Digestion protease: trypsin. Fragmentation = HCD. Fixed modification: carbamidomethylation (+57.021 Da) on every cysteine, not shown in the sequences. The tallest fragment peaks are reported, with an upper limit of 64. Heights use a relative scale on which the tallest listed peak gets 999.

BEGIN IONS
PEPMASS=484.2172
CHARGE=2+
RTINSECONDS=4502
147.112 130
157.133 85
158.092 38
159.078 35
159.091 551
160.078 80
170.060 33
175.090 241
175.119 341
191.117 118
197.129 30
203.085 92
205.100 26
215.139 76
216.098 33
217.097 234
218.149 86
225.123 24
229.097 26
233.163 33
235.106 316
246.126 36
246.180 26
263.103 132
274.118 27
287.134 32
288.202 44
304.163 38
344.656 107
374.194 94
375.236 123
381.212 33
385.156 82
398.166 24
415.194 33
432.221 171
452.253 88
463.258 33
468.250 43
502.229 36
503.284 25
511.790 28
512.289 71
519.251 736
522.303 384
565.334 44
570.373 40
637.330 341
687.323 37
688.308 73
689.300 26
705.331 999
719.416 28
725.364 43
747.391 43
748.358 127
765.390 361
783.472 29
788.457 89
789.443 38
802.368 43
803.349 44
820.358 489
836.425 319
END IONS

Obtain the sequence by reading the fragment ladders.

The neutral mass of the precursor (m/z 484.2172, 2+) is 966.420 Da.

In the y series, reading runs from the C-terminus and begins at water plus a proton (19.018):
y1 175.119: +156.101 = R
y2 304.163: +129.044 = E
y3 432.221: +128.058 = Q
y4 519.251: +87.030 = S
y5 705.331: +186.080 = W
y6 820.358: +115.027 = D
The whole peptide (MH+) lies 147.07 above the last y ion, matching F

Sequence matched: FDWSQER (theoretical mass 966.420 Da).

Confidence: very strong
Peak labels: y1 (175.119); y2 (304.163); y3 (432.221); y4 (519.251); y5 (705.331); y6 (820.358); b2 (263.103); y1-17 (158.092); y2-17 (287.134); y3-17 (415.194); y4-17 (502.229); y5-18 (687.323); y5-17 (688.308); y5-17(2+) (344.656); a2 (235.106); int. SQ (216.098); int. WS-28 (246.126); int. WS (274.118); immonium W (159.091)
Probably mixed in: MAQDFSLR (2+, m/z 484.24): b2 (203.085); y2 (288.202); y3 (375.236); y4 (522.303); y5 (637.330); y6 (765.390); y7 (836.425)